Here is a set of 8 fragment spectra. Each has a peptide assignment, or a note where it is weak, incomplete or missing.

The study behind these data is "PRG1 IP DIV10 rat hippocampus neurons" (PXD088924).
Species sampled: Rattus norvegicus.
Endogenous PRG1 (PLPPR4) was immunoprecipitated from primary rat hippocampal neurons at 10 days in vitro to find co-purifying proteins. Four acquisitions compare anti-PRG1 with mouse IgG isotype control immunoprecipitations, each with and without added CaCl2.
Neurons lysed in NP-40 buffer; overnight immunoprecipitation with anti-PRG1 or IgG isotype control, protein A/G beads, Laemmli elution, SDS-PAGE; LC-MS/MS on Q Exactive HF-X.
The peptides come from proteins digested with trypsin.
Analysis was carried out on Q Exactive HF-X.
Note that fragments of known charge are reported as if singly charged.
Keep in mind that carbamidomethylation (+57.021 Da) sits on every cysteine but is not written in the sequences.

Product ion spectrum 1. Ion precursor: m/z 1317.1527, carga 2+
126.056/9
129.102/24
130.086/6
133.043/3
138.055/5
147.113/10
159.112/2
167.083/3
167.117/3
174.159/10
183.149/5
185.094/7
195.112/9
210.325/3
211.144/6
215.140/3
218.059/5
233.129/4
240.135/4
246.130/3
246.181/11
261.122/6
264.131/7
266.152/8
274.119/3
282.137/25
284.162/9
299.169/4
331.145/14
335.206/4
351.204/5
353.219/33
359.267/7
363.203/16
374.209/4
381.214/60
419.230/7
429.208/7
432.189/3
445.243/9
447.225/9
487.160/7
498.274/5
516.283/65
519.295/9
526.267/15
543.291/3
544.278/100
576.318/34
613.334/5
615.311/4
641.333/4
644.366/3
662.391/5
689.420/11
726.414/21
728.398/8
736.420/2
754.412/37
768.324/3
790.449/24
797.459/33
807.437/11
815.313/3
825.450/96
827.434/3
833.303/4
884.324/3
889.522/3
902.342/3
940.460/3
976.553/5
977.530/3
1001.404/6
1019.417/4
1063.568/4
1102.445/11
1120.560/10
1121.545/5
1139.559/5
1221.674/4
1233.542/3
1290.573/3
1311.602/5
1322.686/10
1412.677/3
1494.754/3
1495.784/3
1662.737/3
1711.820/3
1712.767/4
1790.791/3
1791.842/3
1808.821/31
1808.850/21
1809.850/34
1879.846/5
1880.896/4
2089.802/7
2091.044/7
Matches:
  PPSVYPLAPGCGDTTGSSVTLGCLVK, probability 99%
Mods: only the fixed ones
Theoretical neutral mass: 2632.2877 Da
Precursor neutral mass: 2632.291 Da
Explained peaks:
y1: 147.113
y2: 246.181
y3: 359.267
y4: 519.295
y5: 576.318
y7: 790.449
y8: 889.522
y9: 976.553
y10: 1063.568
y12: 1221.674
y13: 1322.686
y15: 1494.754
y17: 1711.820
y18: 1808.850
y19++: 940.460
b2: 195.112
b4: 381.214
b5: 544.278
b6: 641.333
b7: 754.412
b8: 825.450
b11: 1139.559
b13: 1311.602
b14: 1412.677
y1-H2O: 129.102
y1-NH3: 130.086
y18-NH3: 1791.842
b3-H2O: 264.131
b4-H2O: 363.203
b5-H2O: 526.267
b8-H2O: 807.437
b11-H2O: 1121.545
a2: 167.117
a4: 353.219
a5: 516.283
a6: 613.334
a8: 797.459
internal PS-H2O: 167.083
internal PL-CO: 183.149
internal PS: 185.094
internal PL: 211.144
internal TL: 215.140
internal GC: 218.059
internal YP-CO: 233.129
internal YP: 261.122
internal PSV-H2O: 266.152
internal PSV: 284.162
internal LGC: 331.145
internal YPL: 374.209
internal TLGC: 432.189
internal YPLA: 445.243
internal PSVY: 447.225
internal PGCGD: 487.160
imm(C(cam)): 133.043
y18 isotope: 1809.850

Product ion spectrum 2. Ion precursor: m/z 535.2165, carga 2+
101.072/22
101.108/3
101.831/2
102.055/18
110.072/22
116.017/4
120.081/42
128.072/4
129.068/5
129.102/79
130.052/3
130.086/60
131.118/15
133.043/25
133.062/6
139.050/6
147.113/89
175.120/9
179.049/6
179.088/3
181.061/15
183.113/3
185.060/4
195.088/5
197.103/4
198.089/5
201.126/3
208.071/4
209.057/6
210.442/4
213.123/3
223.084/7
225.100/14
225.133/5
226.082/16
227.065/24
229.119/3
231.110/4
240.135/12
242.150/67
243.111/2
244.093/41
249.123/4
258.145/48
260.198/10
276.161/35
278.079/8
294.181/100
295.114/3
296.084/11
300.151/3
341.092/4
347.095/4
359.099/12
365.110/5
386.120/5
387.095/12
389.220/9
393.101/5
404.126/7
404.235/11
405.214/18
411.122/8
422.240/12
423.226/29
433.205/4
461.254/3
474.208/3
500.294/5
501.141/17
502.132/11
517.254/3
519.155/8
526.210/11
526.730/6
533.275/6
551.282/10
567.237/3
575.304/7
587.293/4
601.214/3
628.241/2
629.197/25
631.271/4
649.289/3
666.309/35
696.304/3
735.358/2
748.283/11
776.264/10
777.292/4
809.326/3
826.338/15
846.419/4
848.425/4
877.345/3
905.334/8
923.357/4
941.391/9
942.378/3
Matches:
  QN[+0.9840]CDQFEK, probability 65%
  Q[+0.9840]NCDQFEK, probability 35%
Localization is not certain.
Precursor neutral mass: 1068.418 Da
Explained peaks (top candidate):
y1: 147.113
y2: 276.161
y3: 423.226
y4: 551.282
y5: 666.309
y6: 826.338
b2: 244.093
b3: 404.126
b4: 519.155
y1-H2O: 129.102
y1-NH3: 130.086
y2-H2O: 258.145
y3-H2O: 405.214
y4-H2O: 533.275
y5-NH3: 649.289
y6-NH3: 809.326
y7-H2O: 923.357
b2-H2O: 226.082
b2-NH3: 227.065
b3-H2O: 386.120
b3-NH3: 387.095
b4-H2O: 501.141
b4-NH3: 502.132
b5-H2O: 629.197
b6-H2O: 776.264
a1: 101.072
precursor-H2O++: 526.210
imm(K): 101.108
imm(E): 102.055
imm(F): 120.081
imm(C(cam)): 133.043

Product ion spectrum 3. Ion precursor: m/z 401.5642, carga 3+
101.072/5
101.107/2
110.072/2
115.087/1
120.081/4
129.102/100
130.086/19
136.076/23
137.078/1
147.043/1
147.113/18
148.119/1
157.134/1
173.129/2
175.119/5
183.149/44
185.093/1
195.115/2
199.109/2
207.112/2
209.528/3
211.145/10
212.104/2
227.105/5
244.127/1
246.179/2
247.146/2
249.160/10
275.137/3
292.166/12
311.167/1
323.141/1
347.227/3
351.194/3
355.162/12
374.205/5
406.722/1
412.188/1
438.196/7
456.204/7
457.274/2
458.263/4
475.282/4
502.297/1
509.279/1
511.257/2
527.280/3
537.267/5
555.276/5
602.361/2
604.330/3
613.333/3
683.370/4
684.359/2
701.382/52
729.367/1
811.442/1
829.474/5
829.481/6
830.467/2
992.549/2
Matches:
  PIYKPEQTVK, probability 99%
Mods: none
Theoretical neutral mass: 1201.6707 Da
Precursor neutral mass: 1201.671 Da
Explained peaks:
y1: 147.113
y2: 246.179
y3: 347.227
y4: 475.282
y5: 604.330
y6: 701.382
y6++: 351.194
y7: 829.481
y8: 992.549
b2: 211.145
b3: 374.205
b4: 502.297
y1-H2O: 129.102
y1-NH3: 130.086
y4-H2O: 457.274
y4-NH3: 458.263
y6-H2O: 683.370
y6-NH3: 684.359
y7-NH3++: 406.722
a2: 183.149
internal YK: 292.166
internal PEQ: 355.162
internal PEQTV: 555.276
imm(Q): 101.072
imm(K): 101.107
imm(Y): 136.076
imm(Y) isotope: 137.078

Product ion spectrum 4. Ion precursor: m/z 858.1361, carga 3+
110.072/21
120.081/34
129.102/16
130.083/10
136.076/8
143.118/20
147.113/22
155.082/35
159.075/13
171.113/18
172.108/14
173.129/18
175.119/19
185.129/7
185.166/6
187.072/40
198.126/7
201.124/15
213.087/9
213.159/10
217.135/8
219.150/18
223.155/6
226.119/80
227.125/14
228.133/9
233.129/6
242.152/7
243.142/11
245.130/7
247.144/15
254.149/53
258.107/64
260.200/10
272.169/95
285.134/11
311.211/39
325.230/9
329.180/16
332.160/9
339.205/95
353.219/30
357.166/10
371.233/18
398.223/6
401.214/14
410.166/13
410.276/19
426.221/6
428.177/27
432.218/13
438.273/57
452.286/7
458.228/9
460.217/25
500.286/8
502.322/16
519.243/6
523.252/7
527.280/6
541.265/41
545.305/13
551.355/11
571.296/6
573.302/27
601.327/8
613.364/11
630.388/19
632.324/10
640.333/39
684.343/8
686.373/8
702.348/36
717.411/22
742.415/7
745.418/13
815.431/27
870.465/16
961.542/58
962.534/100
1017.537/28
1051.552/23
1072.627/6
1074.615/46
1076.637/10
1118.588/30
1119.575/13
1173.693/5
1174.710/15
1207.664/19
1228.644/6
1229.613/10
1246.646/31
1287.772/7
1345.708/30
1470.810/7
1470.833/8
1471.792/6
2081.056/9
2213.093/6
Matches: unknown
Precursor neutral mass: 2571.386 Da

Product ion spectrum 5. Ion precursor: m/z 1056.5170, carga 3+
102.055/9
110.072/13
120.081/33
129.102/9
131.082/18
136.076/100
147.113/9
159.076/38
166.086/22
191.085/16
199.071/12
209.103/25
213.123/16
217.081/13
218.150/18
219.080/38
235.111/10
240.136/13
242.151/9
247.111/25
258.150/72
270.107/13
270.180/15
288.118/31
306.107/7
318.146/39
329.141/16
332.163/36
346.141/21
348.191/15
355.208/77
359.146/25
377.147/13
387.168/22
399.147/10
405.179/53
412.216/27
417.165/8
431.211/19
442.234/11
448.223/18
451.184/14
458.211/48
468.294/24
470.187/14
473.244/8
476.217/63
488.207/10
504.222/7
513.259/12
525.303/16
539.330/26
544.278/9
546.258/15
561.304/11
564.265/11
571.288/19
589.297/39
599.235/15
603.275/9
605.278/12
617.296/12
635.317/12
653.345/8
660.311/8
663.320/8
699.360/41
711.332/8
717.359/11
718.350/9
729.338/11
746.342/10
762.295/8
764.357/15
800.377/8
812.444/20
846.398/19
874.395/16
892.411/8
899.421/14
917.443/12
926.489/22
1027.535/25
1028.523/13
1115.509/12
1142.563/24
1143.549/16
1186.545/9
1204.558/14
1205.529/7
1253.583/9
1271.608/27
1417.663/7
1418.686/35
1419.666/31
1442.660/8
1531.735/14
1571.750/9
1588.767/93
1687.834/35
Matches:
  SAVM[+15.9949]ALQEASEAYLVGLFEDTNLCAIHAK, probability 99%
Mods: oxidation on M4
Theoretical neutral mass: 3166.5315 Da
Precursor neutral mass: 3166.529 Da
Explained peaks:
y1: 147.113
y2: 218.150
y3: 355.208
y4: 468.294
y5: 539.330
y6: 699.360
y7: 812.444
y8: 926.489
y9: 1027.535
y10: 1142.563
y11: 1271.608
y12: 1418.686
y14: 1588.767
y15: 1687.834
b2: 159.076
b4: 405.179
b5: 476.217
b6: 589.297
b7: 717.359
b8: 846.398
b9: 917.443
b12: 1204.558
y1-H2O: 129.102
y11-H2O: 1253.583
y14-NH3: 1571.750
b3-H2O: 240.136
b4-H2O: 387.168
b5-CH4SO: 412.216
b5-H2O: 458.211
b6-CH4SO: 525.303
b6-H2O: 571.288
b9-H2O: 899.421
b11-H2O: 1115.509
b12-H2O: 1186.545
a2: 131.082
a5: 448.223
a6: 561.304
internal M[+15.9949]A-CO: 191.085
internal SE-H2O: 199.071
internal HA: 209.103
internal SE: 217.081
internal M[+15.9949]A: 219.080
internal LQ: 242.151
internal VM[+15.9949]: 247.111
internal EAS-H2O: 270.107
internal LVG: 270.180
internal EAS: 288.118
internal AVM[+15.9949]: 318.146
internal M[+15.9949]AL: 332.163
internal AYL: 348.191
internal SEAY: 451.184
imm(E): 102.055
imm(H): 110.072
imm(F): 120.081
imm(Y): 136.076

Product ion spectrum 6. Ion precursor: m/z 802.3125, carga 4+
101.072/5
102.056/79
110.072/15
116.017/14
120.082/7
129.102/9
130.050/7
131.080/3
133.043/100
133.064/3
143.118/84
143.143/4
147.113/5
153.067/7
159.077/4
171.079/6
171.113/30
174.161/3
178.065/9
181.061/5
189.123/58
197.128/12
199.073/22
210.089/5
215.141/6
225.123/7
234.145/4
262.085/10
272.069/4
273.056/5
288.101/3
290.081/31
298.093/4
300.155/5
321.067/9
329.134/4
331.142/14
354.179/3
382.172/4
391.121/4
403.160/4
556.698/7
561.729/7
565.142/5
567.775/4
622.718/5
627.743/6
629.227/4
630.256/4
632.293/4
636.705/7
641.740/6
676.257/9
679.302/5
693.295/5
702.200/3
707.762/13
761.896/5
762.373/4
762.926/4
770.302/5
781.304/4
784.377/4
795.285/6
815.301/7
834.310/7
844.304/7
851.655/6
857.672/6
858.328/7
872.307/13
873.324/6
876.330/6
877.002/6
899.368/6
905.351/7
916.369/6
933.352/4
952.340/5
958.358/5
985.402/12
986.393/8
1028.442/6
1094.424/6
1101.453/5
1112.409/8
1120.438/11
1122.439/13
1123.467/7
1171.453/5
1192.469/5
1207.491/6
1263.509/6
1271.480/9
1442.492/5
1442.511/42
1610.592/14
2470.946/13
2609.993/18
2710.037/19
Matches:
  AVCCEDHIHCCPAGFQCHTETGTCELG, probability 90%
Mods: only the fixed ones
Theoretical neutral mass: 3205.2239 Da
Precursor neutral mass: 3205.221 Da
Explained peaks:
y2: 189.123
y13++: 770.302
b2: 171.113
b3: 331.142
b7: 872.307
b8: 985.402
b9: 1122.439
b9++: 561.729
b10++: 641.740
b11: 1442.511
b13: 1610.592
b14++: 834.310
b18++: 1120.438
b21+++: 857.672
y3-H2O: 300.155
b22-H2O: 2609.993
a2: 143.118
a7: 844.304
internal CCED: 565.142
imm(Q): 101.072
imm(E): 102.056
imm(H): 110.072
imm(F): 120.082
imm(C(cam)): 133.043

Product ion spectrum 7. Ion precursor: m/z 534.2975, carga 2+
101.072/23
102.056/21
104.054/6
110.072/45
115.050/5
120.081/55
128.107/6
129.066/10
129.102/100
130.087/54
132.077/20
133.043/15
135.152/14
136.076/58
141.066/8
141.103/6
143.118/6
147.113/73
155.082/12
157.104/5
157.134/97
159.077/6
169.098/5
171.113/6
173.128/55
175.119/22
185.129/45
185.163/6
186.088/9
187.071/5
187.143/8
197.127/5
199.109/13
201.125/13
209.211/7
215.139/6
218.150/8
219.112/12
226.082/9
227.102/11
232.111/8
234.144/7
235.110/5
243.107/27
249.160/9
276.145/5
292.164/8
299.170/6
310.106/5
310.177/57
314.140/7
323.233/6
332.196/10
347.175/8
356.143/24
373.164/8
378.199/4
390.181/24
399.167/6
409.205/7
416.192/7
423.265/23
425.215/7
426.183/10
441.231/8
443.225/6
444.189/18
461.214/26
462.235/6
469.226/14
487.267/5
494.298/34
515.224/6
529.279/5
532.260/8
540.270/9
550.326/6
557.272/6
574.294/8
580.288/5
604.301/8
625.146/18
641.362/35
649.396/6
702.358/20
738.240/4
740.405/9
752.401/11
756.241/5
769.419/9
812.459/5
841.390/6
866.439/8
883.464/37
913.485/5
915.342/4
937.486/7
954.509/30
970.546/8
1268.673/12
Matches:
  LANQFALYK, probability 99%
Mods: none
Theoretical neutral mass: 1066.5811 Da
Precursor neutral mass: 1066.580 Da
Explained peaks:
y1: 147.113
y2: 310.177
y3: 423.265
y4: 494.298
y5: 641.362
y6: 769.419
y7: 883.464
y8: 954.509
b2: 185.129
b3: 299.170
b5: 574.294
y1-H2O: 129.102
y1-NH3: 130.087
y2-H2O: 292.164
y6-NH3: 752.401
y7-NH3: 866.439
y8-NH3: 937.486
b5-NH3: 557.272
b7-H2O: 740.405
a2: 157.134
internal AN: 186.088
internal FA: 219.112
internal NQ: 243.107
internal FAL: 332.196
internal ANQF: 461.214
imm(Q): 101.072
imm(F): 120.081
imm(Y): 136.076

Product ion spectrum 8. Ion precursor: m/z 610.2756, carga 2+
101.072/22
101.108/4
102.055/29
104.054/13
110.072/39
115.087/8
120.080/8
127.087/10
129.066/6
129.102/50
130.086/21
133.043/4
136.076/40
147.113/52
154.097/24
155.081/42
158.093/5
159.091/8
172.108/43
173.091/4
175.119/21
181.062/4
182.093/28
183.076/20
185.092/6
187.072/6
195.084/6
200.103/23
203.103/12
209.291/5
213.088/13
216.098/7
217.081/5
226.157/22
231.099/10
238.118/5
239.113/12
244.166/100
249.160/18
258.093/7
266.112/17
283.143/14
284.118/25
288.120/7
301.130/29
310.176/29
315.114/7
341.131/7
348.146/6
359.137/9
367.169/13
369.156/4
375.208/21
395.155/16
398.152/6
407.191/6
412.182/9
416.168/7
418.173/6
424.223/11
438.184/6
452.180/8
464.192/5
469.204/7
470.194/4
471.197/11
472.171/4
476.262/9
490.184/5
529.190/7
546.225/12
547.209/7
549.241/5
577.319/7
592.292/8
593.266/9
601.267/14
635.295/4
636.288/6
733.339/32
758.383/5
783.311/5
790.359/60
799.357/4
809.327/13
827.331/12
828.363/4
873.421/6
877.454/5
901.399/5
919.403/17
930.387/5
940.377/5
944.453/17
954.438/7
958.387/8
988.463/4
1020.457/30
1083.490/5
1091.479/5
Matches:
  QATEGPCTMPK, probability 99%
Mods: only the fixed ones
Theoretical neutral mass: 1218.5373 Da
Precursor neutral mass: 1218.537 Da
Explained peaks:
y1: 147.113
y2: 244.166
y3: 375.208
y4: 476.262
y5: 636.288
y6: 733.339
y6++: 367.169
y7: 790.359
y8: 919.403
y9: 1020.457
y10: 1091.479
b2: 200.103
y1-H2O: 129.102
y1-NH3: 130.086
y2-H2O: 226.157
y8-H2O: 901.399
b2-H2O: 182.093
b2-NH3: 183.076
b3-H2O: 283.143
b4-H2O: 412.182
b5-H2O: 469.204
b5-NH3: 470.194
b8-H2O: 827.331
b9-H2O: 958.387
a1: 101.072
a2: 172.108
precursor-H2O++: 601.267
internal GP-CO: 127.087
internal GP: 155.081
internal AT: 173.091
internal EG: 187.072
internal TE-CO: 203.103
internal TE-H2O: 213.088
internal TE: 231.099
internal PC: 258.093
internal TEG: 288.120
internal GPC: 315.114
internal PCT-H2O: 341.131
internal PCT: 359.137
imm(K): 101.108
imm(E): 102.055
imm(M): 104.054
imm(C(cam)): 133.043